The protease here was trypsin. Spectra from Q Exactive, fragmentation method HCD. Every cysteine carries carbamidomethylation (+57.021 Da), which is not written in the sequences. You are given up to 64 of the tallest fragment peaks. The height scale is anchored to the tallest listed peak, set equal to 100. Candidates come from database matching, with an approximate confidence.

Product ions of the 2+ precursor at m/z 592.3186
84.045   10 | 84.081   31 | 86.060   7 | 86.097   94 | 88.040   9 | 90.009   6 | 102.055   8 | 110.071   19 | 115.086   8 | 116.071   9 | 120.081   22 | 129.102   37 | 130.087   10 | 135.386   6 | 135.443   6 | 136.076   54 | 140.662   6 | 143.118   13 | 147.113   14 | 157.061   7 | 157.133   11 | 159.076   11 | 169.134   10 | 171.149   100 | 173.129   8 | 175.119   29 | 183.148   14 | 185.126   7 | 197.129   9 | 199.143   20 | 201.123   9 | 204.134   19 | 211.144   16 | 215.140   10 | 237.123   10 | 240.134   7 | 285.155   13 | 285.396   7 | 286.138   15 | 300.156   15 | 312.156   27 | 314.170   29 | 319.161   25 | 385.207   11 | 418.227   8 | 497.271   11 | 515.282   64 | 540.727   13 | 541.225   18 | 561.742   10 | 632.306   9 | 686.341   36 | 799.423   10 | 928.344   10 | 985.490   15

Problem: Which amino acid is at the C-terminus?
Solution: Residue: lysine (K).

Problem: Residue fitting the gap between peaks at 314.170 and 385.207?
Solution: The match is alanine (A): gap 71.037, residue mass 71.037.

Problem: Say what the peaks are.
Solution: {"147.113": "y(1)", "204.134": "y(2)", "319.161": "y(3)", "418.227": "y(4)", "515.282": "y(5)", "686.341": "y(7)", "799.423": "y(8)", "985.490": "y(10)", "199.143": "b(2)", "314.170": "b(3)", "385.207": "b(4)", "129.102": "y(1)-H2O", "130.087": "y(1)-NH3", "497.271": "y(5)-H2O", "171.149": "a(2)", "157.133": "int. AL-CO", "169.134": "int. PV-CO", "185.126": "int. AL", "197.129": "int. PV", "285.155": "int. LGN", "286.138": "int. VDA", "300.156": "int. DAL", "312.156": "int. PVD", "84.081": "immonium K-NH3", "86.097": "immonium L/I", "88.040": "immonium D"}

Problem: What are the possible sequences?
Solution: VVDALGNPVDGK
Assignment confidence: high

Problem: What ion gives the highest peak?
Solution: m/z 171.149 corresponds to a(2), i.e. the first 2 residues (VV), charge 1+, minus CO.

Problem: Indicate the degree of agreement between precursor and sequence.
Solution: Calculated m/z: 592.3195; error: -1.5 ppm.